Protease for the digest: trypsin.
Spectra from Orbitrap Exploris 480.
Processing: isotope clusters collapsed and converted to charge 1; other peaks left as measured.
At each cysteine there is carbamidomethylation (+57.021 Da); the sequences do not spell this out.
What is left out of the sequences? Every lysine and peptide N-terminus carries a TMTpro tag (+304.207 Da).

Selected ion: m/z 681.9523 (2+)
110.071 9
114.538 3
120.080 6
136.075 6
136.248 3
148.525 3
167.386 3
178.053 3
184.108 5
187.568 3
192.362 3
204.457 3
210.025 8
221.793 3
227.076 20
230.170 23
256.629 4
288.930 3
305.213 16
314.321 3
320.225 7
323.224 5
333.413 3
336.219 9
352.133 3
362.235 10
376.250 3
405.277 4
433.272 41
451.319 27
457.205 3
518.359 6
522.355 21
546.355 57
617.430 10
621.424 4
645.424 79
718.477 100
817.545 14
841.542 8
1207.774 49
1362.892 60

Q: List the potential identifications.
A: GAIVPVAK
Probability: 99%
Other contenders: none close

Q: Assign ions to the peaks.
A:
ion	m/z
intact tag	305.213
b1	362.235
a2	405.277
b2	433.272
y1	451.319
a3	518.359
y2	522.355
b3	546.355
a4	617.430
y3	621.424
b4	645.424
y4	718.477
y5	817.545
b6	841.542
precursor	1362.892

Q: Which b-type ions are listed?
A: b1, b2, b3, b4 and b6.